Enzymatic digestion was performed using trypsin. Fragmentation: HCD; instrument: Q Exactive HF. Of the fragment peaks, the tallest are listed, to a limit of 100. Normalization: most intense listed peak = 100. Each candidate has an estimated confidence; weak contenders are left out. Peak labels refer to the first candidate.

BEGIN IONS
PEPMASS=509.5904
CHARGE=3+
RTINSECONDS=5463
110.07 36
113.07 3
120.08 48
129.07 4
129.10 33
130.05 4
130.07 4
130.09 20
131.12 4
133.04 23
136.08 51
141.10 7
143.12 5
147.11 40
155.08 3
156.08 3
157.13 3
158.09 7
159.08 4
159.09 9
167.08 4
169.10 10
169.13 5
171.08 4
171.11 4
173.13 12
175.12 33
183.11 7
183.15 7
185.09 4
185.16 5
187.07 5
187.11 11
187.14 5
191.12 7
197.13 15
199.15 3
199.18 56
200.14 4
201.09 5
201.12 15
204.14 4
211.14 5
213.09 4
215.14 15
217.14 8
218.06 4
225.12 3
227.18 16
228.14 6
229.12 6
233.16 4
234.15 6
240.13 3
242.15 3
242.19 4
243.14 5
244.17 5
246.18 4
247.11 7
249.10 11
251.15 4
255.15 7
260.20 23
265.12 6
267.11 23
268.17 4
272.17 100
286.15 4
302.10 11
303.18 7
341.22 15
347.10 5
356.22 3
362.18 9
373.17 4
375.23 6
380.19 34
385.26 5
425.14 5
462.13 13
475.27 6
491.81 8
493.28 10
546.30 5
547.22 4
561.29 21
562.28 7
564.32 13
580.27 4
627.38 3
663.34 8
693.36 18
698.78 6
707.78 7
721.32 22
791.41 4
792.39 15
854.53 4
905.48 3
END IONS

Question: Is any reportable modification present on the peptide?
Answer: Yes: carbamidomethylation on C8.

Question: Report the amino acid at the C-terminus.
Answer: The residue is lysine (K).

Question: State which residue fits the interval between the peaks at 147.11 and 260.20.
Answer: Measured gap 113.09 versus residue mass 113.08: a match to leucine or isoleucine (L/I).

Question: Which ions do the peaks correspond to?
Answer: 147.11 (y1), 260.20 (y2), 375.23 (y3), 561.29 (y5), 721.32 (y6), 267.11 (b2), 380.19 (b3), 493.28 (b4), 564.32 (b5), 693.36 (b6), 129.10 (y1-18), 130.09 (y1-17), 242.19 (y2-18), 249.10 (b2-18), 362.18 (b3-18), 475.27 (b4-18), 546.30 (b5-18), 302.10 (int. GED), 347.10 (int. C(cam)GE), 462.13 (int. C(cam)GED), 110.07 (imm. H), 133.04 (imm. C(cam))

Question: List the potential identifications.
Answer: EHLIAEIC(cam)GEDLK (0.99)

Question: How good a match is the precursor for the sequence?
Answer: Theory gives m/z 509.5888; the error is then +3.1 ppm.

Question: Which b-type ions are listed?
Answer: b2, b3, b4, b5 and b6.

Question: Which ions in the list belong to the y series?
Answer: y1, y2, y3, y5 and y6.

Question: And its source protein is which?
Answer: HECT-type E3 ubiquitin transferase (eel-1, U4PBY0, Caenorhabditis elegans), residues 1649 to 1661.